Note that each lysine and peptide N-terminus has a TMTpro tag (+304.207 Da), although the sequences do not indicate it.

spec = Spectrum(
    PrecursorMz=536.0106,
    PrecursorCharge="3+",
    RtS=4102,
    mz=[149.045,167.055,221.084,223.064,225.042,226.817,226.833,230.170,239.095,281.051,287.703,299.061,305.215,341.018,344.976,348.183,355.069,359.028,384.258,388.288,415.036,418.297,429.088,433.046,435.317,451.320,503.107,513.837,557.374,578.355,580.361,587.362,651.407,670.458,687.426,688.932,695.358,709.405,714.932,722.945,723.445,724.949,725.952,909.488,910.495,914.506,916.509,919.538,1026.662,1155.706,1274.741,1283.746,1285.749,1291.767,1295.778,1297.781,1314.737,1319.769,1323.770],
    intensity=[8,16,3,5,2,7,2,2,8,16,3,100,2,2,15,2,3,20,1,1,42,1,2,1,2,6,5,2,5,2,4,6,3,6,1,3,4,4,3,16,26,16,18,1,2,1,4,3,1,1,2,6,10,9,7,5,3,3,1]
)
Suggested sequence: IRLPLEEK 90%
Mods: only the fixed ones | Mass error: -0.7 ppm | Matched intensity: 9% | Bond coverage: 6 of 7 | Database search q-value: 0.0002 | Source protein: histidine kinase (Bd3367, Q6MI13) | Residues whose order the peaks leave open: P4-L5
Fragment assignments: 287.703 -> b2^2, 305.215 -> cleaved tag, 384.258 -> b4-17^2, 418.297 -> b1, 451.320 -> y1, 513.837 -> b6^2, 557.374 -> b2-17, 578.355 -> b7^2, 580.361 -> y2, 670.458 -> b3-17, 709.405 -> y3, 919.538 -> y5, 1026.662 -> b6, 1155.706 -> b7

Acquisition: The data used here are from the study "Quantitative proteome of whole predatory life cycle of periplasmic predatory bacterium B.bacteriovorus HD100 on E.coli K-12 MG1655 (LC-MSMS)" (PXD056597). The biological material was derived from Bdellovibrio bacteriovorus HD100. Proteins were cut into peptides with trypsin. Tandem mass spectra were obtained on Orbitrap Fusion Lumos.